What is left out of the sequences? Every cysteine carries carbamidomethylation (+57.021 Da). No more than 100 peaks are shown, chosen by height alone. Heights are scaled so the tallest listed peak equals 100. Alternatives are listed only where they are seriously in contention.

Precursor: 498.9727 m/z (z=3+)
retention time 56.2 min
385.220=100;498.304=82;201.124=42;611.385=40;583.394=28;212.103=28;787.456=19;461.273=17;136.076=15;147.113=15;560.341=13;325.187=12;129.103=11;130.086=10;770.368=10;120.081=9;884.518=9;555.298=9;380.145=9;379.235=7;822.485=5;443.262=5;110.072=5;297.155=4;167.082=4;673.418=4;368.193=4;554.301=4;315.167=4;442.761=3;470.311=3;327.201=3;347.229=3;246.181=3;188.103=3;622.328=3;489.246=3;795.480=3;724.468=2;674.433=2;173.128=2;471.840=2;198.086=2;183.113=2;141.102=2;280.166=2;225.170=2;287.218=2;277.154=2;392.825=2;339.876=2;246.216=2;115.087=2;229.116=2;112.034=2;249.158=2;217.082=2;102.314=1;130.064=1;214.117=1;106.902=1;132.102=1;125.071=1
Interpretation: RLDLIPNLVNTVK, probability 0.99
Calculated mass: 1493.8930 Da | Intensity explained: 66% | Bonds covered: 9 of 12 | Observed mass: 1493.896 Da | Order not shown by the fragments: R1-D3
Peaks accounted for: 385.220 is b3+ | 201.124 is internal-TV | 611.385 is b5+ | 583.394 is a5+ | 212.103 is internal-PN | 787.456 is y7+ | 461.273 is y4+ | 147.113 is y1+ | 560.341 is y5+ | 325.187 is internal-IPN | 129.103 is y1-H2O+ | 130.086 is y1-NH3+ | 884.518 is y8+ | 822.485 is b7+ | 443.262 is y4-H2O+ | 297.155 is internal-VNT-H2O | 673.418 is y6+ | 368.193 is b3-NH3+ | 315.167 is internal-VNT | 442.761 is y8++ | 327.201 is internal-NLV | 347.229 is y3+ | 246.181 is y2+ | 173.128 is internal-TV-CO | 183.113 is internal-TV-H2O | 229.116 is internal-LD | 214.117 is internal-VN

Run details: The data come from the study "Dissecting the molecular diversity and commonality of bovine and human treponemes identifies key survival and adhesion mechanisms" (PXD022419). Recorded for this sample: organism: Treponema pedis; material: cell pellet. Proteolysis was carried out with trypsin. Spectrometer: Q Exactive.